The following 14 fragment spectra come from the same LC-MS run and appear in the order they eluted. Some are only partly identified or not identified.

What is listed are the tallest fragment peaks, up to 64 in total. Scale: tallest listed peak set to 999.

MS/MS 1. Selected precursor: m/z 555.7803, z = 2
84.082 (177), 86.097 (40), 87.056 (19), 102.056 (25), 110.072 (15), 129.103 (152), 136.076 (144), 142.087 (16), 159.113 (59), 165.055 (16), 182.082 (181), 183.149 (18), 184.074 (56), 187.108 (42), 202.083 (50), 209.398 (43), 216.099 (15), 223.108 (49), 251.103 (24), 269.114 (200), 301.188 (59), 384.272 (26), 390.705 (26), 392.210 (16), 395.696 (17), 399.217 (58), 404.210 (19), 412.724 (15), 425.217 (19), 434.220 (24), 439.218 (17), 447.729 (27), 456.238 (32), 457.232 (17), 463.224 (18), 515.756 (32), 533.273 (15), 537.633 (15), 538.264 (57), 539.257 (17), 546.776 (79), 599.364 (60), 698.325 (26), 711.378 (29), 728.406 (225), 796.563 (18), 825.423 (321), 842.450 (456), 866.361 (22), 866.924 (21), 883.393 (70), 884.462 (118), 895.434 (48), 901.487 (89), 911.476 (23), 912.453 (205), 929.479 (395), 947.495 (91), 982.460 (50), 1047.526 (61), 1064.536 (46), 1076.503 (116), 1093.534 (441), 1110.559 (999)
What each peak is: 1110.559: parent, 842.450: b7, 929.479: b8, 825.423: b7-NH3, 728.406: b6, 912.453: b8-NH3, 269.114: y2, 182.082: y1, 84.082: immonium K-NH3, 136.076: immonium Y, 901.487: a8, 546.776: parent-H2O++, 883.393: y7, 599.364: b5, 184.074: NS-H2O internal, 202.083: NS internal, 982.460: y8, 456.238: b8-H2O++, 711.378: b6-NH3, 384.272: b3, 102.056: immonium E, 251.103: y2-H2O, 911.476: b8-H2O, 866.361: y7-NH3, 87.056: immonium N, 412.724: b7-H2O++, 216.099: SQ internal
Candidate peptides:
* KVRSQENSY - 0.99
Chemical formula: C46H75N15O17
Theoretical neutral mass: 1109.5465 Da
Species: Homo sapiens
Residues whose order the peaks leave open: S4-Q5

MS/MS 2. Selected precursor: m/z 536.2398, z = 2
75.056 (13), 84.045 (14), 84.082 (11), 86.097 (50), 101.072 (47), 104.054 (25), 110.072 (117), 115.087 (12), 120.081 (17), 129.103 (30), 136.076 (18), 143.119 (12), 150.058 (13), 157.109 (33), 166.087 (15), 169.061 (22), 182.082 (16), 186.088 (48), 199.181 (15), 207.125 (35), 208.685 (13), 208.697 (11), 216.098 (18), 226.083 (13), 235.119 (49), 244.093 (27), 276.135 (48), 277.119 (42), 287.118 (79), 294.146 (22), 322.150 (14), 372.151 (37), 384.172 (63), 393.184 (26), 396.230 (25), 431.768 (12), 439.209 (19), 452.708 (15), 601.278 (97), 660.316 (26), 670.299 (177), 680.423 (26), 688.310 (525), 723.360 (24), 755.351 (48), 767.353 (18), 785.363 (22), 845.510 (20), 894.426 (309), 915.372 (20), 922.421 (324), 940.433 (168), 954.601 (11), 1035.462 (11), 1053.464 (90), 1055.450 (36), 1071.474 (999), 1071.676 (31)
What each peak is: 1071.474: parent, 688.310: b6, 922.421: b8, 894.426: a8, 670.299: b6-H2O, 110.072: immonium H, 601.278: b5, 287.118: y2, 384.172: y3, 660.316: a6, 393.184: b7++, 104.054: immonium M, 785.363: b7, 915.372: y8, 767.353: b7-H2O, 452.708: b8-H2O++, 84.045: immonium E-H2O, 322.150: SPH internal, 150.058: y1
Candidate peptides:
* RPMSESPHM - 0.99
Chemical formula: C43H70N14O14S2
Theoretical neutral mass: 1070.4637 Da
Species: Homo sapiens
Residues whose order the peaks leave open: P2-E5

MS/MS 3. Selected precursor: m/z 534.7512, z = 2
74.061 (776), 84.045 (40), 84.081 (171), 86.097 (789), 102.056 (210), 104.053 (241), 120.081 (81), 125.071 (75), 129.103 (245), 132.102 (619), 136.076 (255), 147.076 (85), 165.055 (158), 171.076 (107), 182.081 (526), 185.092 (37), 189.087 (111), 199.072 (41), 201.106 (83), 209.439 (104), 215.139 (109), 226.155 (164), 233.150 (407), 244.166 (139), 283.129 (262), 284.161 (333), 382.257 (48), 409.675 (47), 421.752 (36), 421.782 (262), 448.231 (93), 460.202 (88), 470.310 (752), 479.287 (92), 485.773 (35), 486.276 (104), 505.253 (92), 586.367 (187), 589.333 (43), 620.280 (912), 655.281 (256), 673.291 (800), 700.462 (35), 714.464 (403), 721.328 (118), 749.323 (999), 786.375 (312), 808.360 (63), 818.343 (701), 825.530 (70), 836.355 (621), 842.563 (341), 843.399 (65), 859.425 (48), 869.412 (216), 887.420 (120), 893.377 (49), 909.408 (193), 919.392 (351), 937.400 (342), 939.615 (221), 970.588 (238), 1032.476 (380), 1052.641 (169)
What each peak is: 749.323: b6, 620.280: b5, 86.097: immonium L/I, 74.061: immonium T, 818.343: b7-H2O, 836.355: b7, 132.102: y1, 233.150: y2, 919.392: b8-H2O, 937.400: b8, 136.076: immonium Y, 102.056: immonium E, 909.408: a8, 721.328: a6, 215.139: y2-H2O, 448.231: b3, 505.253: b4, 460.202: b8-H2O++, 808.360: a7, 409.675: b7-H2O++, 84.045: immonium E-H2O
Candidate peptides:
* RQYGDESTL - 0.99
Chemical formula: C44H69N13O18
Theoretical neutral mass: 1067.4884 Da
Residues whose order the peaks leave open: R1-Y3

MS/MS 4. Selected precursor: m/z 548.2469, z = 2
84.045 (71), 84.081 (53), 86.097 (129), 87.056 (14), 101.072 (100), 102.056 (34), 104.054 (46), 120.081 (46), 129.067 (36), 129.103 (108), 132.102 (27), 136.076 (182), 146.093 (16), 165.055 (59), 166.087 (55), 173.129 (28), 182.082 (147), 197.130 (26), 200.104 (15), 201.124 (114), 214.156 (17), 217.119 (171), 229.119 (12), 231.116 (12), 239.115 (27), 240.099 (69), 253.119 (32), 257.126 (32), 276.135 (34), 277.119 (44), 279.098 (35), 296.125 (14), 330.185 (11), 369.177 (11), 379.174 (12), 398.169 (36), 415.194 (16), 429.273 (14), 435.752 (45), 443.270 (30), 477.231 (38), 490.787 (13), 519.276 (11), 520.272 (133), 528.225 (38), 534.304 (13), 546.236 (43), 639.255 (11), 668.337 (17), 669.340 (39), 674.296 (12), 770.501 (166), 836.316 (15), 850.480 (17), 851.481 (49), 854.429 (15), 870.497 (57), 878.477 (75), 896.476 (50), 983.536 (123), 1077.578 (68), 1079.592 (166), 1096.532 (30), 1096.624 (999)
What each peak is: 101.072: a1, 84.045: immonium Q-NH3, 240.099: b2-NH3, 166.087: y1, 120.081: immonium F, 104.054: immonium M, 277.119: y2-NH3, 546.236: b5, 528.225: b5-H2O, 398.169: b4-NH3, 276.135: y2-H2O, 257.126: b2, 239.115: b2-H2O, 415.194: b4, 674.296: b6
Candidate peptides:
* QQSAMQQQF - 0.90
Chemical formula: C45H70N14O16S
Theoretical neutral mass: 1094.4815 Da
Species: Homo sapiens
Residues whose order the peaks leave open: S3-A4

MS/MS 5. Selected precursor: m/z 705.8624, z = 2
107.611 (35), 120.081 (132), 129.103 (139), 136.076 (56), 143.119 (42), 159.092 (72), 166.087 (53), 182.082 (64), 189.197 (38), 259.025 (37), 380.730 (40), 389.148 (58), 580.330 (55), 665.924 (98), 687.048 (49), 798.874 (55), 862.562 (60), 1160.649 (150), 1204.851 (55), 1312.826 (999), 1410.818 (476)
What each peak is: no ion series assigned
Candidate peptides: no confident match

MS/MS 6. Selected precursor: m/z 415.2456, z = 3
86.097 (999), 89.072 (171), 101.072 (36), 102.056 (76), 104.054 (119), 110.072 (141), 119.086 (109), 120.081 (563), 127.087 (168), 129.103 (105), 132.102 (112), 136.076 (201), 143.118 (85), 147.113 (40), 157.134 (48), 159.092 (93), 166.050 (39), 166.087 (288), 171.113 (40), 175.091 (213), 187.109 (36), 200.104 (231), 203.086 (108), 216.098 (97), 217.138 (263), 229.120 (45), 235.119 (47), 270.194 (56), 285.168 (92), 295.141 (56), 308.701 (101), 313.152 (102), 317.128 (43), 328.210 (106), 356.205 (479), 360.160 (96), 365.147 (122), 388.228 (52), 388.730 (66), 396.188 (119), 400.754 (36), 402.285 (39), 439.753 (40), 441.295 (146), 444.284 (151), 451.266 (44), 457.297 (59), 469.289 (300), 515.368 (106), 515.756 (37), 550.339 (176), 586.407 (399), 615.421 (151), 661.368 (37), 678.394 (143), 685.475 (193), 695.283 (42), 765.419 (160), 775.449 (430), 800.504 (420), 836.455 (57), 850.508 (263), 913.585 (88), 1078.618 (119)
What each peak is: 86.097: immonium L/I, 800.504: y7, 586.407: y5, 200.104: b2, 685.475: y6, 104.054: immonium M, 515.368: y4, 129.103: y1-H2O, 360.160: MLD internal, 913.585: y8, 457.297: y8++, 147.113: y1, 402.285: y3, 400.754: y7++, 101.072: immonium Q
Candidate peptides:
* AQMLDVAIRVK - 0.99
Chemical formula: C54H98N16O15S
Theoretical neutral mass: 1242.7118 Da
Species: Homo sapiens
Residues whose order the peaks leave open: A1-Q2, R9-V10

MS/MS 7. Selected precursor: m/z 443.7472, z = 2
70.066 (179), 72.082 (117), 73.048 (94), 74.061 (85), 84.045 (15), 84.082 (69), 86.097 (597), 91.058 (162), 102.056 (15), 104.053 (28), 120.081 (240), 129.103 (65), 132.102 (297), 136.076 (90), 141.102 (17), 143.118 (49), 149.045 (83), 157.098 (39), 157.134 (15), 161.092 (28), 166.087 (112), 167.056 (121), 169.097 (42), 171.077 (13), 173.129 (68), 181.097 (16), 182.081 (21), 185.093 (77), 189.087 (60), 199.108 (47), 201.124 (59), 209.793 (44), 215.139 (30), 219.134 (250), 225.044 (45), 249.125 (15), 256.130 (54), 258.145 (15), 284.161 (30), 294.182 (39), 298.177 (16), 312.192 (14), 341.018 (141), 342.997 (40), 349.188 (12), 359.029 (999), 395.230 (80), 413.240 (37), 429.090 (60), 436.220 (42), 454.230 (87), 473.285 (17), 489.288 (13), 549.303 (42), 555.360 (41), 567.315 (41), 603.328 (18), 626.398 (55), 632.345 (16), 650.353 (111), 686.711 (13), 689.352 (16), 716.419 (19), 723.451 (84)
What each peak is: 86.097: immonium L/I, 132.102: y1, 219.134: y2, 70.066: immonium P, 650.353: b7-H2O, 454.230: b5, 74.061: immonium T, 185.093: b2, 201.124: y2-H2O, 256.130: b3, 549.303: b6-H2O, 436.220: b5-H2O, 567.315: b6, 157.098: a2, 294.182: PTI-H2O internal, 413.240: PTIT internal, 312.192: PTI internal
Candidate peptides:
* SPAPTITSL - 0.95
Chemical formula: C39H67N9O14
Theoretical neutral mass: 885.4807 Da
Species: Homo sapiens
Residues whose order the peaks leave open: S1-P2, P4-T5

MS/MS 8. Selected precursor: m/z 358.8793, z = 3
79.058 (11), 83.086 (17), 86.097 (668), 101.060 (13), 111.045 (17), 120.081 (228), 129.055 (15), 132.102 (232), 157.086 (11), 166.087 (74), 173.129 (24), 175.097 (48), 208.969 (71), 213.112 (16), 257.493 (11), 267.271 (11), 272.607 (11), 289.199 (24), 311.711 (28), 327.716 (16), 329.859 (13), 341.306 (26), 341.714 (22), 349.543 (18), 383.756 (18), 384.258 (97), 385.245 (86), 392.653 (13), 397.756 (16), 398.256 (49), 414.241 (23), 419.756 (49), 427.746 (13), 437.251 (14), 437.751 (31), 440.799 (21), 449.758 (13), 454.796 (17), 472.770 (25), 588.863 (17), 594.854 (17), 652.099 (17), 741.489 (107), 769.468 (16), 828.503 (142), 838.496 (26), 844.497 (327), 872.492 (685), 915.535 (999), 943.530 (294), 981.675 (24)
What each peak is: 915.535: a8, 872.492: b7, 86.097: immonium L/I, 844.497: a7, 943.530: b8, 132.102: y1, 120.081: b2-NH3++, 385.245: b6++, 311.711: b5++, 427.746: b7-H2O++
Candidate peptides:
* RVRPLFCAL - 0.55
* another sequence or form - 0.45

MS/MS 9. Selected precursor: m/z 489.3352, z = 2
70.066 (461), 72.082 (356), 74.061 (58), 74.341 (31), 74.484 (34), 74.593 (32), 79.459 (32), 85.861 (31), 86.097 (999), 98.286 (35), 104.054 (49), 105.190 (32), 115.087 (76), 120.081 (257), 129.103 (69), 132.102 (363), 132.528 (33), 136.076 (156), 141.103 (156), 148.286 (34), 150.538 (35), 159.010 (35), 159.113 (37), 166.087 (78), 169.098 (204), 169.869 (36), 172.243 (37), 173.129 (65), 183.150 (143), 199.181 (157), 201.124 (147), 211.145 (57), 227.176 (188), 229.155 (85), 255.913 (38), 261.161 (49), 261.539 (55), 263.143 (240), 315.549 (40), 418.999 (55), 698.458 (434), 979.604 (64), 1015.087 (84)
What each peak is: no ion series assigned
Candidate peptides: unassigned

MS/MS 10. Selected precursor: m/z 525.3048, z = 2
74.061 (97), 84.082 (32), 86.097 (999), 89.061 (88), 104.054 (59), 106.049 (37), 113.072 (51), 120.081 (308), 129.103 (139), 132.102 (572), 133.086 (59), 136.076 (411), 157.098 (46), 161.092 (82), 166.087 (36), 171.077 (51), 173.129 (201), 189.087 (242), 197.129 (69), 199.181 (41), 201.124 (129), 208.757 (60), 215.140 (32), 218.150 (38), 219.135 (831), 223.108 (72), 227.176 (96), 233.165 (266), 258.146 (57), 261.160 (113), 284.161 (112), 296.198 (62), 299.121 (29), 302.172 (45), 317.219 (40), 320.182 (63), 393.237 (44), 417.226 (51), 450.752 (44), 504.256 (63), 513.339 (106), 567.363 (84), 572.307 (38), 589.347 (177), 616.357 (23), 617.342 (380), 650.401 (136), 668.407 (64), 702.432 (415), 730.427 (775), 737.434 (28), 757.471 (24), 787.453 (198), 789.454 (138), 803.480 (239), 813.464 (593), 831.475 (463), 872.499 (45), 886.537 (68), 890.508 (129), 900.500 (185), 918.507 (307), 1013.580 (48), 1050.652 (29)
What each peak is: 86.097: immonium L/I, 219.135: y2, 730.427: b6, 813.464: b7-H2O, 132.102: y1, 831.475: b7, 702.432: a6, 136.076: immonium Y, 617.342: b5, 918.507: b8, 189.087: TS internal, 803.480: a7, 900.500: b8-H2O, 589.347: a5, 890.508: a8, 201.124: y2-H2O, 74.061: immonium T, 227.176: IL internal, 567.363: PRSIL internal, 161.092: TS-CO internal, 197.129: LT-H2O internal, 886.537: y8, 668.407: PRSILT internal, 504.256: b4, 320.182: y3, 171.077: TS-H2O internal, 417.226: b3, 302.172: y3-H2O, 450.752: b8-H2O++, 199.181: IL-CO internal, 215.140: LT internal
Candidate peptides:
* YPRSILTSL - 0.99
Chemical formula: C48H80N12O14
Theoretical neutral mass: 1048.5917 Da
Species: Homo sapiens
Residues whose order the peaks leave open: P2-R3

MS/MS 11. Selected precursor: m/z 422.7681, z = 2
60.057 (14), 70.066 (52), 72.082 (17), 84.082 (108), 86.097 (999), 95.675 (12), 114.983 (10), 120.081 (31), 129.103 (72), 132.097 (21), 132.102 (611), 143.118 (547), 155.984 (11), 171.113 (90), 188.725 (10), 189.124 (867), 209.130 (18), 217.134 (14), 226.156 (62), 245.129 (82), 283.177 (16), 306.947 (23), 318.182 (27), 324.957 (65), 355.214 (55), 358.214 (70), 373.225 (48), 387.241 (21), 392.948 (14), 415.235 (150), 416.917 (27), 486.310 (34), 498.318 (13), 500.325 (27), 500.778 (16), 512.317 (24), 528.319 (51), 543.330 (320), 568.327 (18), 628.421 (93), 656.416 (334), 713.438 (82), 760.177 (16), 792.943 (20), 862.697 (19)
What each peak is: 86.097: immonium L/I, 189.124: y2, 132.102: y1, 656.416: b6, 543.330: b5, 415.235: PFLG internal, 84.082: immonium K-NH3, 628.421: a6, 171.113: y2-H2O, 713.438: b7, 245.129: PF internal, 358.214: PFL internal, 226.156: b2, 355.214: b3-H2O, 70.066: immonium P, 528.319: PFLGI internal, 373.225: b3, 486.310: b4, 120.081: immonium F, 318.182: FLG internal, 209.130: b2-NH3, 217.134: PF-CO internal
Candidate peptides:
* KPFLGIGL - 0.95
Chemical formula: C42H69N9O9
Theoretical neutral mass: 843.5218 Da
Species: Homo sapiens
Residues whose order the peaks leave open: K1-P2

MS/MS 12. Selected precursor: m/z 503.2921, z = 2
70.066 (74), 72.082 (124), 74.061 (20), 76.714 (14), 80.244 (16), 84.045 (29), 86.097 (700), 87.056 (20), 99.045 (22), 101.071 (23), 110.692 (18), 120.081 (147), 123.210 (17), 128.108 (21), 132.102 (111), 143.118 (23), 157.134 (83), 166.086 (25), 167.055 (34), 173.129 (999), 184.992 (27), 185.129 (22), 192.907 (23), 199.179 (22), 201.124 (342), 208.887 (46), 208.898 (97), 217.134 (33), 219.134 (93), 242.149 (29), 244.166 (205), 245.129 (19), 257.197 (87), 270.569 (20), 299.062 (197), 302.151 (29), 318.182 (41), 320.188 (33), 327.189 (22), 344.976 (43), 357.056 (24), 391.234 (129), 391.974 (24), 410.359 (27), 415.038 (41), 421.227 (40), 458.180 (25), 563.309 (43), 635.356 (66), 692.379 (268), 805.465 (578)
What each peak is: 173.129: a2, 86.097: immonium L/I, 805.465: y7, 201.124: b2, 692.379: y6, 244.166: y2, 120.081: immonium F, 391.234: y3, 70.066: immonium P, 635.356: y5, 318.182: y5++, 217.134: PF-CO internal, 302.151: GPF internal, 245.129: PF internal
Candidate peptides:
* SILGPFFPK - 0.98
Chemical formula: C51H76N10O11
Theoretical neutral mass: 1004.5695 Da
Species: Homo sapiens
Residues whose order the peaks leave open: S1-I2, P5-F6, P8-K9

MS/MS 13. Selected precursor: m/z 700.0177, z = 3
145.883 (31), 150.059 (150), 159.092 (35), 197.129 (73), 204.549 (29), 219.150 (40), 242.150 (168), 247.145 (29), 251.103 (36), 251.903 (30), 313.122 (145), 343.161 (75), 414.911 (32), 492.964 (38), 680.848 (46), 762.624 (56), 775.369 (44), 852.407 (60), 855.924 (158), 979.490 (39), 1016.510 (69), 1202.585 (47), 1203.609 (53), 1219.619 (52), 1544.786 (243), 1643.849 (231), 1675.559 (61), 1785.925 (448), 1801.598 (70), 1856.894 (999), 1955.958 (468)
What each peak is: 1856.894: y16, 1955.958: y17, 1785.925: b17, 242.150: b3, 150.059: y1, 313.122: y2, 343.161: GGLD internal, 1016.510: b10, 1202.585: b11, 219.150: VF-CO internal, 159.092: immonium W, 247.145: VF internal
Candidate peptides:
* AAVFVDRAGEWKLGGLDYM - 0.90
Chemical formula: C96H144N24O27S
Theoretical neutral mass: 2097.0353 Da
Species: Homo sapiens
Residues whose order the peaks leave open: F4-E10, K12-D17

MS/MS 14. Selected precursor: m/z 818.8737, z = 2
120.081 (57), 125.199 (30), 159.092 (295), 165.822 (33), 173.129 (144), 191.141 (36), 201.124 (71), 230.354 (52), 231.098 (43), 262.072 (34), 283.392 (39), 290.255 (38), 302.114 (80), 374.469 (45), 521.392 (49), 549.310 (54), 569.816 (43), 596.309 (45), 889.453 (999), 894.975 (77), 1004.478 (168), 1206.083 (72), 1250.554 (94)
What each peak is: 889.453: y8, 159.092: immonium W, 1004.478: y9, 173.129: a2, 1250.554: y11, 302.114: WD internal, 201.124: b2, 120.081: immonium F, 549.310: y5
Candidate peptides:
* SLWDMDPENGAFRV - 0.90
Chemical formula: C72H105N19O23S
Theoretical neutral mass: 1635.7351 Da
Species: Homo sapiens
Residues whose order the peaks leave open: S1-L2, D4-M5, P7-N9, G10-V14

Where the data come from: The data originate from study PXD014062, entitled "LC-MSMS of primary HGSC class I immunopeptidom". Species sampled: Homo sapiens. Conditions of this sample: material: ovarian tumor tissue; clinical group: high-grade serous ovarian carcinoma; extract: MHC class I immunoprecipitated peptides (W6/32). These peptides were analyzed without prior protease digestion. Acquired on Q Exactive HF.